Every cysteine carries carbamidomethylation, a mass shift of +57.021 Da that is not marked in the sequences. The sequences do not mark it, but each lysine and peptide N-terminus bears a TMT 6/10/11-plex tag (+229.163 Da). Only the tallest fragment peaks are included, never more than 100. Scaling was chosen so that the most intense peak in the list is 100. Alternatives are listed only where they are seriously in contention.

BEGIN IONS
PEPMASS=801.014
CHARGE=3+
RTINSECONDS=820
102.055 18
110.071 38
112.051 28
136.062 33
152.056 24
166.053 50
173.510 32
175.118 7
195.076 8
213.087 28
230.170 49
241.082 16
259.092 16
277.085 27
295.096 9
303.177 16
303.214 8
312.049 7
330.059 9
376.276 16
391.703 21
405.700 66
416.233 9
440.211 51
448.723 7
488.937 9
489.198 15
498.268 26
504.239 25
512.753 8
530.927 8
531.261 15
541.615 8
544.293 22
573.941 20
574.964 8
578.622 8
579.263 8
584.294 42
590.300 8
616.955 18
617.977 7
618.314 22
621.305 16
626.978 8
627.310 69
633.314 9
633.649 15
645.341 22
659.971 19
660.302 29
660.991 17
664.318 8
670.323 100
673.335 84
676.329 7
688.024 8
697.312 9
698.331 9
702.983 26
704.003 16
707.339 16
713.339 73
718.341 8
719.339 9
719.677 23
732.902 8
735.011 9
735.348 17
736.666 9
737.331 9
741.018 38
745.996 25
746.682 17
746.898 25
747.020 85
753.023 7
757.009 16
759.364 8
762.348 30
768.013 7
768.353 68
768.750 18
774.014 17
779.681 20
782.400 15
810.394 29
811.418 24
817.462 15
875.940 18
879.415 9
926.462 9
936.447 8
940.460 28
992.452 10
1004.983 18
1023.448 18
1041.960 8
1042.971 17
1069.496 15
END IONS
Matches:
  GEQEHS(ph)QQKEEEEEM(ox): firm
PTMs: phosphorylation on S6 and oxidation on M15
Monoisotopic mass: 2400.0194 Da
Matched intensity: 35%
From protein: Chromogranin-A (CHGA, P10645)
Location: 295-309
Neutral mass: 2400.020 Da
Cleavage: one end was not made by the enzyme
Order taken from the database: G1-E2, Q7-E13
Matched peaks:
102.06 → imm E
110.07 → imm H
166.05 → y1+
230.17 → intact tag
277.09 → y2-H2O+
295.10 → y2+
405.70 → b5++
416.23 → b2+
440.21 → b6-H3PO4++
489.20 → b6++
504.24 → b7-H3PO4++
544.29 → b3+
645.34 → a4+
673.34 → b4+
746.90 → b9-H3PO4++
768.35 → precursor-H3PO4+++
779.68 → precursor-CH4SO+++
782.40 → a5+
810.39 → b5+
811.42 → b10-H3PO4++
875.94 → b11-H3PO4++
879.42 → b6-H3PO4+
940.46 → b12-H3PO4++
1004.98 → b13-H3PO4++
1069.50 → b14-H3PO4++

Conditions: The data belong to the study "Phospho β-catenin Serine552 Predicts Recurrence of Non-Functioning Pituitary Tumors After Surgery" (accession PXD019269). This sample is of Homo sapiens origin. Phosphoproteomic comparison of non-functioning pituitary neuroendocrine tumours grouped as non-invasive/non-recurrent, invasive and recurrent, aiming to find phosphorylation markers of recurrence after surgery. Tumour lysates were pooled per subgroup, TMT 4-plex labelled, combined, fractionated into 12 fractions and each fraction run in duplicate. Sample details: material: pituitary tumour tissue; clinical group: non-functioning pituitary tumour; extract: TiO2 phosphopeptide enrichment; tmt channels: non-invasive/non-recurrent (126), invasive (127, 129), recurrent (130); fraction: bRPLC fraction 8. Proteins were cut into peptides with trypsin. Data were collected with HCD fragmentation on LTQ Orbitrap.